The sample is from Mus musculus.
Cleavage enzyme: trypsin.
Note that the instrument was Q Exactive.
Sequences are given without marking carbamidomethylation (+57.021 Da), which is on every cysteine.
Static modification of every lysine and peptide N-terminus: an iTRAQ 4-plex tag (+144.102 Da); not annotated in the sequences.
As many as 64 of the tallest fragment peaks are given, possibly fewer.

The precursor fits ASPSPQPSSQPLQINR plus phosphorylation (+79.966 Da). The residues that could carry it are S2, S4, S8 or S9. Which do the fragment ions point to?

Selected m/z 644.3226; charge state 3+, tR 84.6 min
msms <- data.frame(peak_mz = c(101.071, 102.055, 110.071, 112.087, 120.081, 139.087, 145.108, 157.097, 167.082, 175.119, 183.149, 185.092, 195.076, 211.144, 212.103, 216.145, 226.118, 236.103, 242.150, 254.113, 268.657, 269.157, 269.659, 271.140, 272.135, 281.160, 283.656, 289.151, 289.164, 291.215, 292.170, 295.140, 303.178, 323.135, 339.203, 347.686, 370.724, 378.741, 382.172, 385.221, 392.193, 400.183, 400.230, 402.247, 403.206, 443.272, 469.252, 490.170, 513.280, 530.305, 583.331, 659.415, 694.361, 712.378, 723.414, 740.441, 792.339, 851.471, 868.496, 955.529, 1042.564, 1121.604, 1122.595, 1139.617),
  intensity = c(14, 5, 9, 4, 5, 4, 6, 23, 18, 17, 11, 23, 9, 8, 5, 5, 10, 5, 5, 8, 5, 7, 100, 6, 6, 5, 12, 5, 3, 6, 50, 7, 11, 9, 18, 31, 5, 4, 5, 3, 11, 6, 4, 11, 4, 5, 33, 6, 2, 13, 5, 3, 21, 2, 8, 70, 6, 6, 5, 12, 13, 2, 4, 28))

Evidence: b2 at 303.178 and b3 at 400.230. Fits S4. Does not fit S2. b6 at 792.339, y9 at 1042.564 and y10 at 1139.617 will fit S4 but will not fit S8. ion(s): y8 at 955.529, y9 at 1042.564 and y10 at 1139.617 | fits: S4 | does not fit: S9. The peptide is ASPS[Phospho]PQPSSQPLQINR; the site is S4.

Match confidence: 0.99
Ion assignments:
101.071: Q immonium
112.087: R-NH3 immonium
145.108: tag ion
175.119: y1
216.145: b1
272.135: y2-NH3
289.164: y2
303.178: b2
339.203: QPL internal
370.724: y6++
385.221: y3-NH3
400.183: QPSS internal
400.230: b3
402.247: y3
469.252: b4-H3PO4
490.170: PS[Phospho]PQ internal
513.280: y4-NH3
530.305: y4
694.361: b6-H3PO4
723.414: y6-NH3
740.441: y6
792.339: b6
851.471: y7-NH3
868.496: y7
955.529: y8
1042.564: y9
1121.604: y10-H2O
1122.595: y10-NH3
1139.617: y10